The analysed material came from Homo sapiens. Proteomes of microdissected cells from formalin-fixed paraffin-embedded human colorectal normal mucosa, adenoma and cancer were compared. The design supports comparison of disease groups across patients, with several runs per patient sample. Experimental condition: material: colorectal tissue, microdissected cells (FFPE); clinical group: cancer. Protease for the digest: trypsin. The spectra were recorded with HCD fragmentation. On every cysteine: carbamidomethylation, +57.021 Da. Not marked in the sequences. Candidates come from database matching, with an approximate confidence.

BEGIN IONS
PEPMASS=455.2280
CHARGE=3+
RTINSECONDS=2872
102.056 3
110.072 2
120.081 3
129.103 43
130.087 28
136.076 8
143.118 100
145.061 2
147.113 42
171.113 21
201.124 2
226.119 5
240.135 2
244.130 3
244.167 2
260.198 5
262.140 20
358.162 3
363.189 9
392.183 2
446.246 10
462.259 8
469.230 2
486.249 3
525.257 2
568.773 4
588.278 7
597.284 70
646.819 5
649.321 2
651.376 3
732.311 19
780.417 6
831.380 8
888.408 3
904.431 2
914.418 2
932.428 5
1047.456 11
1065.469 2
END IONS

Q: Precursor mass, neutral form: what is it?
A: Neutral mass: 1362.662 Da; formula: (m/z − 1.00728) × 3.

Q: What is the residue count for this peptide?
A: 13 residues long.

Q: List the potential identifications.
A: AVGSNARMDVTDK (firm)

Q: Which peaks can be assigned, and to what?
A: y1-H2O at 129.103, y1-NH3 at 130.087, a2 at 143.118, GS internal at 145.061, y1 at 147.113, b2 at 171.113, VT internal at 201.124, y2-H2O at 244.130, y2 at 262.140, y3 at 363.189, y4 at 462.259, y9++ at 525.257, y10++ at 568.773, y11-H2O++ at 588.278, y11++ at 597.284, y12++ at 646.819

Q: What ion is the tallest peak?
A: The ion a2 accounts for m/z 143.118: the first 2 residues (AV), charge 1+, minus CO.

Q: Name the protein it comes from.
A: Protein-glutamine gamma-glutamyltransferase E (TGM3, Q08188), residues 427 to 439.

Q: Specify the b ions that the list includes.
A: b2.

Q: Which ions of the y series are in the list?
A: y1, y2, y3, y4, y9, y10, y11 and y12.